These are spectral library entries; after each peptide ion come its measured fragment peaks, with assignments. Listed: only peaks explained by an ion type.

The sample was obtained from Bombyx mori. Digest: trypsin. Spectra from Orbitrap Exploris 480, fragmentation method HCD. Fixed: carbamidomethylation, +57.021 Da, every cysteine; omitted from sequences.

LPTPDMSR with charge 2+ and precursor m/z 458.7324
(112.087 51) imm R-NH3
(175.119 222) y1
(183.149 154) a2
(211.144 149) b2
(303.140 258) y5++
(312.193 43) b3
(353.664 42) y6++
(393.191 222) y3
(508.219 122) y4
(605.272 999) y5
(706.319 347) y6
(803.373 193) y7
Confidence: confident

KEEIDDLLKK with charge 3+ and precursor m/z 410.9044
(129.102 999) y1-H2O
(130.086 252) y1-NH3
(147.113 344) y1
(240.135 64) b2-H2O
(251.192 79) y4++
(258.146 49) b2
(275.208 213) y2
(344.144 64) internal IDD
(369.177 47) b3-H2O
(370.159 67) b3-NH3
(387.188 119) b3
(388.292 212) y3
(500.272 73) b4
(501.377 87) y4
(615.301 68) b5
(616.409 68) y5
(713.298 58) b6-NH3
(730.325 125) b6
Confidence: confident